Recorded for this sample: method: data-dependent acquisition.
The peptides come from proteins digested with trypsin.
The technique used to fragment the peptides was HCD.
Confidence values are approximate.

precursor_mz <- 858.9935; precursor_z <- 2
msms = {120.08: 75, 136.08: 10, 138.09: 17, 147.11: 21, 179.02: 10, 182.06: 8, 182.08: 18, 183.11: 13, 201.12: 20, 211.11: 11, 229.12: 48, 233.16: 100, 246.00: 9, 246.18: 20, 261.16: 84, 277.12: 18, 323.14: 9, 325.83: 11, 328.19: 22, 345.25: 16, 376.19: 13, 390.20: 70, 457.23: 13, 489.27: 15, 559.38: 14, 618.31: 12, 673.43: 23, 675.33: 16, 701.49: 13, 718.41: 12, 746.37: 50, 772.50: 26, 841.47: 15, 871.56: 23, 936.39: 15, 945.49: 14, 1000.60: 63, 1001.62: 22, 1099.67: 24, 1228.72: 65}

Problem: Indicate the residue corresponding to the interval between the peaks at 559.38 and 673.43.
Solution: Between the peaks lies a gap of 114.05, matching asparagine (N), for which the residue mass is 114.04.

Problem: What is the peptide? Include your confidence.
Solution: LFEVEVEVVNTLVVK
Certainty: 99%
Alternative assignments: none in contention

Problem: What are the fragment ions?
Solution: 147.11 is y1; 246.18 is y2; 345.25 is y3; 559.38 is y5; 673.43 is y6; 772.50 is y7; 871.56 is y8; 1000.60 is y9; 1099.67 is y10; 1228.72 is y11; 261.16 is b2; 390.20 is b3; 489.27 is b4; 618.31 is b5; 945.49 is b8; 233.16 is a2; 201.12 is int EV-CO; 211.11 is int EV-H2O; 229.12 is int EV; 277.12 is int FE; 328.19 is int VEV; 376.19 is int FEV; 457.23 is int EVEV; 120.08 is F immonium